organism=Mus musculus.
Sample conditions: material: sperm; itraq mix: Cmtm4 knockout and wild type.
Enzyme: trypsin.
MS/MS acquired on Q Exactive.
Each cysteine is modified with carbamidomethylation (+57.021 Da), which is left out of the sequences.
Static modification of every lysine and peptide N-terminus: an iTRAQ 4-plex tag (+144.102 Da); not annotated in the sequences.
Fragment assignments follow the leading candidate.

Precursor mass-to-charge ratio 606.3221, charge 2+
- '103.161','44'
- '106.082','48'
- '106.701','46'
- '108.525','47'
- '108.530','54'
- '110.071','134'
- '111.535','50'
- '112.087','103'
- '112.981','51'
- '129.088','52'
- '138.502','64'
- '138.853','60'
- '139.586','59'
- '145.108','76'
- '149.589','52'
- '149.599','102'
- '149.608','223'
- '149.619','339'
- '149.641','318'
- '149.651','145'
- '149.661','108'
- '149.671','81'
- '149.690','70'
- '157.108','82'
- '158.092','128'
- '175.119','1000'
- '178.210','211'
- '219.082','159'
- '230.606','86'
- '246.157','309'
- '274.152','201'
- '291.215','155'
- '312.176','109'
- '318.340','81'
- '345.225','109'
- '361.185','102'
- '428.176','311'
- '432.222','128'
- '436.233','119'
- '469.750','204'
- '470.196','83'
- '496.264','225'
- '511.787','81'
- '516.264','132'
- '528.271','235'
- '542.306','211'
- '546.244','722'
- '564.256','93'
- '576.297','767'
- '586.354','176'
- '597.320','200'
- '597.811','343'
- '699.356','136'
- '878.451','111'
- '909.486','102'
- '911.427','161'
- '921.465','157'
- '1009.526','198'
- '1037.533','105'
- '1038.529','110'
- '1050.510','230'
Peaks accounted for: {"175.119": "y1", "312.176": "y2", "496.264": "y4", "469.750": "y8²⁺", "274.152": "b1", "361.185": "b2", "432.222": "b3", "1037.533": "b8", "157.108": "y1-H2O", "158.092": "y1-NH3", "921.465": "y8-NH3", "699.356": "b5-NH3", "246.157": "a1", "1009.526": "a8", "597.320": "precursor-H2O²⁺", "597.811": "precursor-NH3²⁺", "110.071": "immonium H", "112.087": "immonium R-NH3", "145.108": "tag ion", "1038.529": "b8 iso1"}
Top candidate: ESAQRPSHR
Confidence: confident
Modifications: only the fixed ones | Calculated monoisotopic mass: 1210.6289 Da | Precursor mass error: +0.6 ppm | Bond coverage: 6 of 8 | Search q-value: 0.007 | Source protein: Carboxylesterase 1D (Ces1d, Q8VCT4) | Organism: Mus musculus